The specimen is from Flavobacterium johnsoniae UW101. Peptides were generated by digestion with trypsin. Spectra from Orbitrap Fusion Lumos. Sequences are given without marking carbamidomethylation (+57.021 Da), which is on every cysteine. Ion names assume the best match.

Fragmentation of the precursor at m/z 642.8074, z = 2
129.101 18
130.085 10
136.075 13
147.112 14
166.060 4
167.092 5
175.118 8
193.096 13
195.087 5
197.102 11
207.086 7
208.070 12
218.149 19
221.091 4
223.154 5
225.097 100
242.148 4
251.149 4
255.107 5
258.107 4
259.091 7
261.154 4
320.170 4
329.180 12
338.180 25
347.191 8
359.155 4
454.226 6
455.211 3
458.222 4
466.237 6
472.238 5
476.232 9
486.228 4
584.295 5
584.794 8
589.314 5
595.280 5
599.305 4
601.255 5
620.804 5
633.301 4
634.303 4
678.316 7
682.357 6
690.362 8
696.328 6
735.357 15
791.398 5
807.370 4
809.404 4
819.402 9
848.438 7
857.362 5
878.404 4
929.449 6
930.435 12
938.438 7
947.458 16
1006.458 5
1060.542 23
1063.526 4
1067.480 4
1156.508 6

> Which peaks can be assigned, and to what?
147.112 [y1 +K], 218.149 [y2 +A], 347.191 [y3 +E], 857.362 [y7], 1156.508 [y10 +GEL], 938.438 [b8], 1067.480 [b9 +E], 129.101 [y1-H2O], 130.085 [y1-NH3], 329.180 [y3-H2O], 634.303 [parent-NH3^2], 136.075 [immonium Y]

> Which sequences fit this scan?
KGELMTYDEAK
Probability: 0.99

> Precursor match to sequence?
The deviation from the calculated m/z of 642.8107 is -5.1 ppm.

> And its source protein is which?
Candidate pectin or pectate lyase Polysaccharide lyase family 1 (Fjoh_4093, A5FCG8), residues 386 to 396.

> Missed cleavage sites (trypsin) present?
1 altogether: after K1.